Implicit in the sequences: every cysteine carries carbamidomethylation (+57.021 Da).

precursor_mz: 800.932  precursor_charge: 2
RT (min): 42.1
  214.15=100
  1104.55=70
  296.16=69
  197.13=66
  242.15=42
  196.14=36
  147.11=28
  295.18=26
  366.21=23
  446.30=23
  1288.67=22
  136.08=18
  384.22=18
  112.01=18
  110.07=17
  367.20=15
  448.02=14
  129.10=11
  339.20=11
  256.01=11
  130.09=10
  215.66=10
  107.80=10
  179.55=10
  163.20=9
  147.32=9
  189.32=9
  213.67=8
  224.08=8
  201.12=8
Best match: QIAALTAENNELSVK (prob. 0.90)
Modified residues: none
Formula: C68H117N19O25
Calculated mass: 1599.8468 Da
Matched intensity: 64%
Source protein: Chromosome partition protein Smc (smc, S5ZNC9)
Residues: 535-549
Neutral mass: 1599.849 Da
Order not shown by the fragments: Q1-I2, T6-E11, L12-V14
Annotation:
* 129.10 = y1-H2O
* 130.09 = y1-NH3
* 147.11 = y1
* 201.12 = LS internal
* 214.15 = a2
* 242.15 = b2
* 295.18 = b3-H2O
* 296.16 = b3-NH3
* 366.21 = b4-H2O
* 367.20 = b4-NH3
* 384.22 = b4
* 446.30 = y4
* 1104.55 = y10
* 1288.67 = y12

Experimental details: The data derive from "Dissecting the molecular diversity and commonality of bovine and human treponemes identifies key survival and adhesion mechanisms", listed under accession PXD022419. Conditions of this sample: organism: Treponema pedis; material: cell pellet. The digesting enzyme was trypsin. Acquisition instrument: Q Exactive.